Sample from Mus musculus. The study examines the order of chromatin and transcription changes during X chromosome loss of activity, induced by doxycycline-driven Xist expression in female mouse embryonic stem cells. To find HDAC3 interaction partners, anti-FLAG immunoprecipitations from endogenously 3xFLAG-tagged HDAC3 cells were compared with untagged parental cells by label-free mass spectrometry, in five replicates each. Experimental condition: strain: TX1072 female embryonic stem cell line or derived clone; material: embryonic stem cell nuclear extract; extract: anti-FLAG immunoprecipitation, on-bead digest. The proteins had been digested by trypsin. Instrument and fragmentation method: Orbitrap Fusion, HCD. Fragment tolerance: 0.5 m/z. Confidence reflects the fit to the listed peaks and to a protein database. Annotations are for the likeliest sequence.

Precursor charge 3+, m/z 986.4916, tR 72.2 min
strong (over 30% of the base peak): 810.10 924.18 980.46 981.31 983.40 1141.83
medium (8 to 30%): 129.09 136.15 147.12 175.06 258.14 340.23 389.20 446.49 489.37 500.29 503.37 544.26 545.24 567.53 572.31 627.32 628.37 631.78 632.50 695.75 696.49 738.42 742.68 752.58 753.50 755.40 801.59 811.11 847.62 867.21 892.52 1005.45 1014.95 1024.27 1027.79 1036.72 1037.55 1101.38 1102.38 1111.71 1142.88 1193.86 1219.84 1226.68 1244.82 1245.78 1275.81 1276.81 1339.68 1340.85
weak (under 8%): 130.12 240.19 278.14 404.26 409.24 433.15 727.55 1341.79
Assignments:
y1+: 147.12
y2+: 278.14
y3+: 409.24
y4+: 572.31
y9+: 1111.71
y10+: 1226.68
y11+: 1339.68
y18++: 1102.38
b5+: 627.32
b6+: 755.40
b7+: 892.52
b8+: 1005.45
b8++: 503.37
b9++: 567.53
b10++: 631.78
b12++: 752.58
b13++: 810.10
b15++: 924.18
b17++: 1024.27
b20++: 1193.86
b22++: 1340.85
y1-H2O+: 129.09
b6-NH3+: 738.42
immonium Y: 136.15
Best match: IGRYHQHLQEQLDLDLSPLEYMMK
Confidence: 99%
Calculated mass: 2956.4575 Da
Mass error: -1.5 ppm
Cleavages seen: 15 of 23
Taxon: Mus musculus
Stretches of unproven order: I1-H5, Q11-L12, L16-S17, P18-E20